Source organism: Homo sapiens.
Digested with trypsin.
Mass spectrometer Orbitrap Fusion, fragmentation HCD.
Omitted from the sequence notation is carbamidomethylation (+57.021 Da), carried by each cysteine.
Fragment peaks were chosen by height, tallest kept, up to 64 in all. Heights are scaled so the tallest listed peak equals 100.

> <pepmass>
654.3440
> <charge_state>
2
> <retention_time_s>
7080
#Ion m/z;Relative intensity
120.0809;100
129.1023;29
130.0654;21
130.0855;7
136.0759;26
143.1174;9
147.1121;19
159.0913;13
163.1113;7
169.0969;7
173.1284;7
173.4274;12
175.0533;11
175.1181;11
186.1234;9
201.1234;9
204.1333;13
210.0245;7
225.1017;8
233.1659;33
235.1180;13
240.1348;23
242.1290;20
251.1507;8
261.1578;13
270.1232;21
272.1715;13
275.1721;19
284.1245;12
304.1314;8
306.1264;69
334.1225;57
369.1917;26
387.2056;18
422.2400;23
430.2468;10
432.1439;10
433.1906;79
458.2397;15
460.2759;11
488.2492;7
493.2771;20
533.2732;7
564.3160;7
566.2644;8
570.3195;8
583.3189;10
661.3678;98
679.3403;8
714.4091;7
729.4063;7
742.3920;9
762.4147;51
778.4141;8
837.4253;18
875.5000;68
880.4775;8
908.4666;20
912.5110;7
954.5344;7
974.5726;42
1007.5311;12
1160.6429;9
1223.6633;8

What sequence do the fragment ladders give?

Since the precursor at m/z 654.3440 has charge 2+, its neutral mass is 1306.673 Da.

y ladder, read from the C-terminal end, beginning with water plus a proton (19.018):
y1 147.1121: +128.0943 = K
y2 204.1333: +57.0212 = G
y3 275.1721: +71.0388 = A
y4 422.2400: +147.0679 = F
y5 493.2771: +71.0371 = A
y6 564.3160: +71.0389 = A
y7 661.3678: +97.0518 = P
y8 762.4147: +101.0469 = T
y9 875.5000: +113.0853 = L/I
y10 974.5726: +99.0726 = V
y11 1160.6429: +186.0703 = W
Gap between the last y ion and the whole peptide (MH+): 147.04 = M(+15.99)

Stepping through the b ions from the N-terminus, beginning from a proton (1.007):
b2 334.1225: +333.1152 = tentatively M(+15.99) + W, order unknown
b3 433.1906: +99.0681 = V

The spectrum is assigned to M[Oxidation]WVLTPAAFAGK, calculated mass 1306.674 Da. The steps do not tell L from I, so the letters chosen there are not shown by the ladders.

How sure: 99%
Peak annotations: 120.0809: imm F | 129.1023: y1-H2O | 130.0855: y1-NH3 | 147.1121: y1 | 159.0913: imm W | 169.0969: int(PA) | 186.1234: y2-H2O | 204.1333: y2 | 240.1348: int(PAA) | 270.1232: b2-CH4SO | 275.1721: y3 | 306.1264: a2 | 334.1225: b2 | 369.1917: b3-CH4SO | 387.2056: int(PAAF) | 422.2400: y4 | 433.1906: b3 | 458.2397: int(PAAFA) | 493.2771: y5 | 564.3160: y6 | 661.3678: y7 | 762.4147: y8 | 875.5000: y9 | 974.5726: y10 | 1160.6429: y11